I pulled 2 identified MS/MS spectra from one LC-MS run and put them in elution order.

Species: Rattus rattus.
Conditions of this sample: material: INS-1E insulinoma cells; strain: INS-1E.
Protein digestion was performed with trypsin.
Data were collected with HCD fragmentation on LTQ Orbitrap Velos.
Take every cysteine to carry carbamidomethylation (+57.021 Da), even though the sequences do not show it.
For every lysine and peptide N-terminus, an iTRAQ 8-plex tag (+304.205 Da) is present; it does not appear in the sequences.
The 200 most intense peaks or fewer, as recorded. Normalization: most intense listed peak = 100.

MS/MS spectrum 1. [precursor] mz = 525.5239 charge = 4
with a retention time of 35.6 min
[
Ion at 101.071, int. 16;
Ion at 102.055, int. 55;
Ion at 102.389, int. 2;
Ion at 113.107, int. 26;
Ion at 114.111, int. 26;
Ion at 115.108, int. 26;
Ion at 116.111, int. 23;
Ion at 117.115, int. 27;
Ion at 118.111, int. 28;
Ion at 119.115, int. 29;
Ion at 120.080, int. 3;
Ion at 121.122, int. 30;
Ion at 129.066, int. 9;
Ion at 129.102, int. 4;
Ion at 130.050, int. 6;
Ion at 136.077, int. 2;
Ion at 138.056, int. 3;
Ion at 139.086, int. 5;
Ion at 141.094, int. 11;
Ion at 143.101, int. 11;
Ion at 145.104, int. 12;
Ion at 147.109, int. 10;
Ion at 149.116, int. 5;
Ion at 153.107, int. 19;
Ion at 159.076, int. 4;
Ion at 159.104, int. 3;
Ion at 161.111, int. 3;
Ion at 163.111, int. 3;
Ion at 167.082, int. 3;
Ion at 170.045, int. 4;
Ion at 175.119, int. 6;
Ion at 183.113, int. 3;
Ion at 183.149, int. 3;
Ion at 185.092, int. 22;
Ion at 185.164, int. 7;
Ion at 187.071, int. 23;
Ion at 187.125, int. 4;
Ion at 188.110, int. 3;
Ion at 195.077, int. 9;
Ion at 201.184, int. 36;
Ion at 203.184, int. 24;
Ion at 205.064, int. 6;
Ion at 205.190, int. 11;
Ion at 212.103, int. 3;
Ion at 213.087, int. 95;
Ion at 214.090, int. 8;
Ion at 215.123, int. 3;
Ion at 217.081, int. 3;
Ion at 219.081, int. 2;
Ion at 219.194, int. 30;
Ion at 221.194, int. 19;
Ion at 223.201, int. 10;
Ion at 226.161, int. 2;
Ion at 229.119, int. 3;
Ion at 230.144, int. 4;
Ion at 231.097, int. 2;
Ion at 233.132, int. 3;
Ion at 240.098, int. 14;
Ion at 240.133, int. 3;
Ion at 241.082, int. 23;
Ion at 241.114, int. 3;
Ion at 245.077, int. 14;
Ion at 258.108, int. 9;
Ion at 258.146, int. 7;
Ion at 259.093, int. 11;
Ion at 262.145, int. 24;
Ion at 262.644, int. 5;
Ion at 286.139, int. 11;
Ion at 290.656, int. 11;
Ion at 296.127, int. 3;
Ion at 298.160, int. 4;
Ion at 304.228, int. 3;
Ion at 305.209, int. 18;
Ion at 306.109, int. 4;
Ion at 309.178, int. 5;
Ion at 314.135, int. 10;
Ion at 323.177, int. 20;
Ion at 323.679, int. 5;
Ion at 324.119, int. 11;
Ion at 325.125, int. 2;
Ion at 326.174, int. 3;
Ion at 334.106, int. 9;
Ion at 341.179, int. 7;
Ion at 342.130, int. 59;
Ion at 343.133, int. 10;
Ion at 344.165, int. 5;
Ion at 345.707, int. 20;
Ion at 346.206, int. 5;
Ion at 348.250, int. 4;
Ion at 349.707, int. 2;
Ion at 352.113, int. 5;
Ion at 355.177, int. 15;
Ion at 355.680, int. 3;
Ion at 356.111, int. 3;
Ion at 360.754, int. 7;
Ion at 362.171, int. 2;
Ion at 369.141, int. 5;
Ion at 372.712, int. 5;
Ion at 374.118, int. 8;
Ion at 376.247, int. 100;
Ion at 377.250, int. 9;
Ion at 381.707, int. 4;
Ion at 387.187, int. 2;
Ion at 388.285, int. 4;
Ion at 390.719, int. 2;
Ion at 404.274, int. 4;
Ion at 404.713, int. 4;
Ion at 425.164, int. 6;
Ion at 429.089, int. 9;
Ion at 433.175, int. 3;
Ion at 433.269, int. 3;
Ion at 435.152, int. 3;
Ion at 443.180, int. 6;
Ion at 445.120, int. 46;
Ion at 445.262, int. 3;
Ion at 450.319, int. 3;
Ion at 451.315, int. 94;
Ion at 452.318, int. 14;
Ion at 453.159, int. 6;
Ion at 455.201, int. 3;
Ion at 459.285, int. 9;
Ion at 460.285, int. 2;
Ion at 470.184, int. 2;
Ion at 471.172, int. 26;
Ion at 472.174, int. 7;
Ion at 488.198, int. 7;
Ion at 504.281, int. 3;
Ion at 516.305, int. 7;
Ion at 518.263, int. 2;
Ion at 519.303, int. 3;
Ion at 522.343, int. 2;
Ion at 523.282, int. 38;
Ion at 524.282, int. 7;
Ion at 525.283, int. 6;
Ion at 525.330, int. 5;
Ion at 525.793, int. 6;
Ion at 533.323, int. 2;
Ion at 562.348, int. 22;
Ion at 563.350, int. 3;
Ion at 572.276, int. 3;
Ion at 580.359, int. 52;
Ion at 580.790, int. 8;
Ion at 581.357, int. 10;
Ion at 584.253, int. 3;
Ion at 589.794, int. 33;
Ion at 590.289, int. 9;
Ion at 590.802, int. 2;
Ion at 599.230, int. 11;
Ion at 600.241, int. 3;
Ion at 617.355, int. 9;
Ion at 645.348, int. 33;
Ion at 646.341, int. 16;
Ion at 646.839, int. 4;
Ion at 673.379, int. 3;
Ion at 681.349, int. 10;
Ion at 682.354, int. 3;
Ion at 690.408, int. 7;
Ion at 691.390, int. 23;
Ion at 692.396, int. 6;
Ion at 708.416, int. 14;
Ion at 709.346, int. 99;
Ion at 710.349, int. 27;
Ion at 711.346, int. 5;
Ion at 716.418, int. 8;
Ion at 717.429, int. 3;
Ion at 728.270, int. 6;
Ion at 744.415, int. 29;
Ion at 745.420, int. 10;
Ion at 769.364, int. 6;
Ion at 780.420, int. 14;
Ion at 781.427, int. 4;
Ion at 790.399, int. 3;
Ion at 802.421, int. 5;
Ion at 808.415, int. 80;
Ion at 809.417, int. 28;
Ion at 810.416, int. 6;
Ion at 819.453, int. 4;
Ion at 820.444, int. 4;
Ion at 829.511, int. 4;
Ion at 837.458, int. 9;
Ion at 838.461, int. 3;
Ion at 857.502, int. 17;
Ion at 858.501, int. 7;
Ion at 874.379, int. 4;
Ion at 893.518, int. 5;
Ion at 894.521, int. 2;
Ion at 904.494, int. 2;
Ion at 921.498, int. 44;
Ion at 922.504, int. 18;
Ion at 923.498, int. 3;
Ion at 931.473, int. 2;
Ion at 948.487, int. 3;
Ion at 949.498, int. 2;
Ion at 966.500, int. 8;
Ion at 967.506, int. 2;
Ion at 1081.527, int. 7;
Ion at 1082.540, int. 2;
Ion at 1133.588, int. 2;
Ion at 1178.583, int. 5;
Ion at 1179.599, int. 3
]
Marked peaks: 451.315 (y1 +K), 226.161 (y1^2), 580.359 (y2 +E), 708.416 (y3 +Q), 837.458 (y4 +E), 966.500 (y5 +E), 1081.527 (y6 +D), 1178.583 (y7 +P), 589.794 (y7^2), 646.341 (y8^2 +L), 376.247 (b1 +A), 523.282 (b2 +M[Oxidation]), 709.346 (b4 +GE), 808.415 (b5 +V), 921.498 (b6 +L), 1133.588 (b8 +PD), 562.348 (y2-H2O), 690.408 (y3-H2O), 691.390 (y3-NH3), 345.707 (y3-H2O^2), 819.453 (y4-H2O), 948.487 (y5-H2O), 580.790 (y7-H2O^2), 459.285 (b2-CH4SO), 516.305 (b3-CH4SO), 645.348 (b4-CH4SO), 744.415 (b5-CH4SO), 790.399 (b5-H2O), 857.502 (b6-CH4SO), 348.250 (a1), 681.349 (a4), 780.420 (a5), 286.139 (int GEV), 324.119 (int PDE-H2O), 326.174 (int LPD), 334.106 (int M[Oxidation]GE), 342.130 (int PDE), 356.111 (int DEE-H2O), 374.118 (int DEE), 433.175 (int M[Oxidation]GEV), 471.172 (int PDEE), 599.230 (int PDEEQ), 728.270 (int PDEEQE), 101.071 (imm(Q)), 102.055 (imm(E)), 305.209 (intact tag), 113.107 (reporter ion), 114.111 (reporter ion), 115.108 (reporter ion), 116.111 (reporter ion), 117.115 (reporter ion), 118.111 (reporter ion), 119.115 (reporter ion), 121.122 (reporter ion), 325.125 (int PDE-H2O+i), 343.133 (int PDE+i), 346.206 (y3-H2O^2+i), 377.250 (b1+i), 452.318 (y1+i), 460.285 (b2-CH4SO+i), 472.174 (int PDEE+i), 524.282 (b2+i), 563.350 (y2-H2O+i), 581.357 (y2+i), 590.289 (y7^2+i), 600.241 (int PDEEQ+i), 646.839 (y8^2+i), 682.354 (a4+i), 692.396 (y3-NH3+i), 710.349 (b4+i), 711.346 (b4+2i), 745.420 (b5-CH4SO+i), 781.427 (a5+i), 809.417 (b5+i), 810.416 (b5+2i), 820.444 (y4-H2O+i), 838.461 (y4+i), 858.501 (b6-CH4SO+i), 922.504 (b6+i), 923.498 (b6+2i), 949.498 (y5-H2O+i), 967.506 (y5+i), 1082.540 (y6+i), 1179.599 (y7+i)
Rank 1: AM[Oxidation]GEVLPDEEQEK [0.99]
Monoisotopic mass: 2098.0714 Da
Mass error: -2.3 ppm
Share of listed intensity explained: 62%

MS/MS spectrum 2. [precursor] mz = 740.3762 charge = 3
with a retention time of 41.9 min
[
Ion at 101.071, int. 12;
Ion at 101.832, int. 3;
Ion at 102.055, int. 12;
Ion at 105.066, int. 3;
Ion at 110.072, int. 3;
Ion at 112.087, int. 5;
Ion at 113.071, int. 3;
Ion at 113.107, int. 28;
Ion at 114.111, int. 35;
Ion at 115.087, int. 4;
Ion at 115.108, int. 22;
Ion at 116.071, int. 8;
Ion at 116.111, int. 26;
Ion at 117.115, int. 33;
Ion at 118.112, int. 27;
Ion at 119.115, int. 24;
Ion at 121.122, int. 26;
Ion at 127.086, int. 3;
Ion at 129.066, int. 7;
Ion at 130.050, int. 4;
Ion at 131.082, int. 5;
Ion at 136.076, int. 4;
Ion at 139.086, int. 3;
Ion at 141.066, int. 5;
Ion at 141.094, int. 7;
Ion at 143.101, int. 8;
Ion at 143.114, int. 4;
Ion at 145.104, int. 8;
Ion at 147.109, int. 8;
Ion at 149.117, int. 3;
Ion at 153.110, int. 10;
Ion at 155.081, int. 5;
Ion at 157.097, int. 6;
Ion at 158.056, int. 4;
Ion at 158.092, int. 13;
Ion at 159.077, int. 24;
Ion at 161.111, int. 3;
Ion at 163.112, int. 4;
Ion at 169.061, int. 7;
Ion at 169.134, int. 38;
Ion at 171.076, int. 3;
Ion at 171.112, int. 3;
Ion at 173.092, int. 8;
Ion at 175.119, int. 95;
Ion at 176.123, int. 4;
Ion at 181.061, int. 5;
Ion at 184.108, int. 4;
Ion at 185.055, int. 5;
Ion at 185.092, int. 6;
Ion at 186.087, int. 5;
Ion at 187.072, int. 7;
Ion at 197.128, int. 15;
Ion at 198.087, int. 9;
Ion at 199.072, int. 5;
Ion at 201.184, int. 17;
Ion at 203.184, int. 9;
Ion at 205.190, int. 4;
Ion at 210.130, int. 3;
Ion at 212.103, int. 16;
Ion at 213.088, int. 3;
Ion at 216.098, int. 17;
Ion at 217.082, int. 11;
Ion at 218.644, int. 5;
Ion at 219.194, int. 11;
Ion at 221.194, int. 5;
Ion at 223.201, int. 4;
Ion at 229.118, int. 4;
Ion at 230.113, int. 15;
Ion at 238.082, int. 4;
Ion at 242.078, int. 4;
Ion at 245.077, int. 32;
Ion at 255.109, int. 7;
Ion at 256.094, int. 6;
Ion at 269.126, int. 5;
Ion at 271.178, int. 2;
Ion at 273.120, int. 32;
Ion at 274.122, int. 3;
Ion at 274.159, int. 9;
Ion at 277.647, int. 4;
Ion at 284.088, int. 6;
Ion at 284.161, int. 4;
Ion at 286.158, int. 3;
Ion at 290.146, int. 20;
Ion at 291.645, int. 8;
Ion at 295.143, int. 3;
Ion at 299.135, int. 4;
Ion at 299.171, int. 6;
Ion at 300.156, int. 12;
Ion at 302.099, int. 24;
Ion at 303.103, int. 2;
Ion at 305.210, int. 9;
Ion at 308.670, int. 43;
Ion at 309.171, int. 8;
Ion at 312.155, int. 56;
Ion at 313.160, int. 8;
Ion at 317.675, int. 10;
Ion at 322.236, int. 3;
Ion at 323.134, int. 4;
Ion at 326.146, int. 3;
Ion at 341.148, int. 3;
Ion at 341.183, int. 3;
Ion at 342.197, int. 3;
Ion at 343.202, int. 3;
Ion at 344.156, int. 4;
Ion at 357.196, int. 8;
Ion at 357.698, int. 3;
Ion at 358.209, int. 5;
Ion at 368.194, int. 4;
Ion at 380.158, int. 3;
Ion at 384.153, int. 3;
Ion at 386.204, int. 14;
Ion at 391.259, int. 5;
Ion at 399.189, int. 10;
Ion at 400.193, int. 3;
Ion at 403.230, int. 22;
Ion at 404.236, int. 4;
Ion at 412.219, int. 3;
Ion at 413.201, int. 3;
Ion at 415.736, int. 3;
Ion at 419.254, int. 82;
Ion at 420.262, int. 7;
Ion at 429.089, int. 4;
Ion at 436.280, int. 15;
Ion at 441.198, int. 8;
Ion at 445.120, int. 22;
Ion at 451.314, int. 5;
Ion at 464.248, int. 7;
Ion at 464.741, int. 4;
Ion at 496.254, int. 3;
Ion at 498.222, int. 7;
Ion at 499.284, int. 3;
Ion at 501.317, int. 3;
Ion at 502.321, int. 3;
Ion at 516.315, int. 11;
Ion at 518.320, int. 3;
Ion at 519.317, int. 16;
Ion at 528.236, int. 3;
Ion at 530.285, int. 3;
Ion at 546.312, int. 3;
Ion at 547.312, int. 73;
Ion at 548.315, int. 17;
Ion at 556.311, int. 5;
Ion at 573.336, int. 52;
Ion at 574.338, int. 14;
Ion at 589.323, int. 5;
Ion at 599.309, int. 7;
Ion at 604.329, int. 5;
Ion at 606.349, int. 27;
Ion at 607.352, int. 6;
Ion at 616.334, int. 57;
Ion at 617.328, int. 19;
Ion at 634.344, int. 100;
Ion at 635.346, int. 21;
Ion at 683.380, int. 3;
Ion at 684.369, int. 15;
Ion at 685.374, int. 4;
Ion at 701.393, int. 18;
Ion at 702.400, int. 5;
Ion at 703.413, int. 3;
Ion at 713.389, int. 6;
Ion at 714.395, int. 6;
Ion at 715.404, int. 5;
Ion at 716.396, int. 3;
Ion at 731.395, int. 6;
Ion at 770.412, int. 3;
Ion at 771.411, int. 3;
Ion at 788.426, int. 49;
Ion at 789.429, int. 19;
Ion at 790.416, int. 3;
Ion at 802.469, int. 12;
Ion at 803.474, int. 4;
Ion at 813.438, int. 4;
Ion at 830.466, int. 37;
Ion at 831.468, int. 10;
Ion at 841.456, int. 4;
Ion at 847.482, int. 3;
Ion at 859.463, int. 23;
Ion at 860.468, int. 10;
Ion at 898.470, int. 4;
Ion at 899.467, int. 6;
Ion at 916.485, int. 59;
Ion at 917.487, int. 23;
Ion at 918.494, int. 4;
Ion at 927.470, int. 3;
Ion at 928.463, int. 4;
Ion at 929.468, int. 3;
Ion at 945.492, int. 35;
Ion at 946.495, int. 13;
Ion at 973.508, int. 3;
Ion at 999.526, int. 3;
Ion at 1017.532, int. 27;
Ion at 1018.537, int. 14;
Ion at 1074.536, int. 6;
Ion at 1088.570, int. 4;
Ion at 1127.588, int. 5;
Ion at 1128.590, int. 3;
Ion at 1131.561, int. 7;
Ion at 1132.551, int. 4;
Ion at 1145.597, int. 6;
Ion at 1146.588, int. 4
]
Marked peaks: 175.119 (y1 +R), 290.146 (y2 +D), 403.230 (y3 +L), 516.315 (y4 +L), 573.336 (y5 +G), 701.393 (y6 +Q), 788.426 (y7 +S), 859.463 (y8 +A), 916.485 (y9 +G), 1017.532 (y10 +T), 1088.570 (y11 +A), 1145.597 (y12 +G), 419.254 (b1 +N), 547.312 (b2 +Q), 634.344 (b3 +S), 731.395 (b4 +P), 830.466 (b5 +V), 945.492 (b6 +D), 1074.536 (b7 +E), 1131.561 (b8 +G), 158.092 (y1-NH3), 273.120 (y2-NH3), 386.204 (y3-NH3), 499.284 (y4-NH3), 556.311 (y5-NH3), 683.380 (y6-H2O), 684.369 (y6-NH3), 342.197 (y6-H2O^2), 770.412 (y7-H2O), 841.456 (y8-H2O), 898.470 (y9-H2O), 899.467 (y9-NH3), 999.526 (y10-H2O), 1127.588 (y12-H2O), 530.285 (b2-NH3), 616.334 (b3-H2O), 713.389 (b4-H2O), 813.438 (b5-NH3), 928.463 (b6-NH3), 391.259 (a1), 519.317 (a2), 606.349 (a3), 703.413 (a4), 802.469 (a5), 917.487 (a6), 129.066 (int GA), 131.082 (int TG-CO), 141.066 (int TG-H2O), 155.081 (int AT-H2O), 157.097 (int SP-CO), 159.077 (int TG), 169.061 (int EG-H2O), 169.134 (int PV-CO), 171.112 (int GL), 173.092 (int AT), 185.092 (int SP), 186.087 (int QG), 187.072 (int EG), 197.128 (int PV), 198.087 (int QS-H2O), 212.103 (int GAT-H2O), 216.098 (int QS), 217.082 (int DE-CO), 229.118 (int LD), 230.113 (int GAT), 245.077 (int DE), 284.088 (int DEG-H2O), 284.161 (int SPV), 299.171 (int QGL), 302.099 (int DEG), 312.155 (int PVD), 344.156 (int GASQ), 399.189 (int SPVD), 412.219 (int QSPV), 441.198 (int PVDE), 498.222 (int PVDEG), 101.071 (imm(Q)), 102.055 (imm(E)), 112.087 (imm(R-NH3)), 305.210 (intact tag), 113.107 (reporter ion), 114.111 (reporter ion), 115.108 (reporter ion), 116.111 (reporter ion), 117.115 (reporter ion), 118.112 (reporter ion), 119.115 (reporter ion), 121.122 (reporter ion), 176.123 (y1+i), 274.122 (y2-NH3+i), 303.103 (int DEG+i), 313.160 (int PVD+i), 400.193 (int SPVD+i), 404.236 (y3+i), 420.262 (b1+i), 548.315 (b2+i), 574.338 (y5+i), 607.352 (a3+i), 617.328 (b3-H2O+i), 635.346 (b3+i), 685.374 (y6-NH3+i), 702.400 (y6+i), 771.411 (y7-H2O+i), 789.429 (y7+i), 803.474 (a5+i), 831.468 (b5+i), 860.468 (y8+i), 918.494 (a6+i), 929.468 (b6-NH3+i), 946.495 (b6+i), 1018.537 (y10+i), 1128.590 (y12-H2O+i), 1132.551 (b8+i), 1146.588 (y12+i)
Rank 1: NQSPVDEGATGASQGLLDR [0.99]
Monoisotopic mass: 2218.1133 Da
Mass error: -2.9 ppm
Share of listed intensity explained: 80%